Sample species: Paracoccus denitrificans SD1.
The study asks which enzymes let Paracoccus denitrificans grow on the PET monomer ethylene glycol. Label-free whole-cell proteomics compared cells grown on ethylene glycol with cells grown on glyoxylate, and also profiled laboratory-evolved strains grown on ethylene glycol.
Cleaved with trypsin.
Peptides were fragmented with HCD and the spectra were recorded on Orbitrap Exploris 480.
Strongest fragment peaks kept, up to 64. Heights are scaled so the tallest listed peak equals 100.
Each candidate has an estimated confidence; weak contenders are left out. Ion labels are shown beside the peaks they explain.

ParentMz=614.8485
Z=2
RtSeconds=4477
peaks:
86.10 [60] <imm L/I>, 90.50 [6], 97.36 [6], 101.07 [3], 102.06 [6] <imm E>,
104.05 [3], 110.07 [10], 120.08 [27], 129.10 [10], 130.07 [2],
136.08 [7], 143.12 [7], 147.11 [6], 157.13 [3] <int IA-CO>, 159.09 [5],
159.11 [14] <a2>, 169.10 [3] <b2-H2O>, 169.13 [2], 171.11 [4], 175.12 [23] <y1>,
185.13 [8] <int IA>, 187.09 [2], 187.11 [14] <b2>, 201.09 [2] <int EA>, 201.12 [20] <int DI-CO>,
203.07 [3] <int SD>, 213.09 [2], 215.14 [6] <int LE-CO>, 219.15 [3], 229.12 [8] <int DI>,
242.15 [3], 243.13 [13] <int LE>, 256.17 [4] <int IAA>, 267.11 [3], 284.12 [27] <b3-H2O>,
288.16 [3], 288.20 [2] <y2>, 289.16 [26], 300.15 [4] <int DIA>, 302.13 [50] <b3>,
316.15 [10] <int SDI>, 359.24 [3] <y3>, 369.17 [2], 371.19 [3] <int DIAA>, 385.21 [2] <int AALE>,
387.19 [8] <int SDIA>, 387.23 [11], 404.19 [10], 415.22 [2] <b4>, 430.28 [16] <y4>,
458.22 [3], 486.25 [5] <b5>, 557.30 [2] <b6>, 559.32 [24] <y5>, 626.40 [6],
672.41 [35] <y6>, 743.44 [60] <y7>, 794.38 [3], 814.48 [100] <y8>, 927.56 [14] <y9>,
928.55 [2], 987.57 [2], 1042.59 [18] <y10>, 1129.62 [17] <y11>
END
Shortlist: {"VSDIAALEAAIR": "high"}
Chemical formula: C53H93N15O18 | Theoretical neutral mass: 1227.6823 Da | Matched intensity: 77% | Bonds covered: 11 of 11 | Protein: 3D-(3,5/4)-trihydroxycyclohexane-1,2-dione hydrolase (Pden_1675, A1B2M8) | Species: Paracoccus denitrificans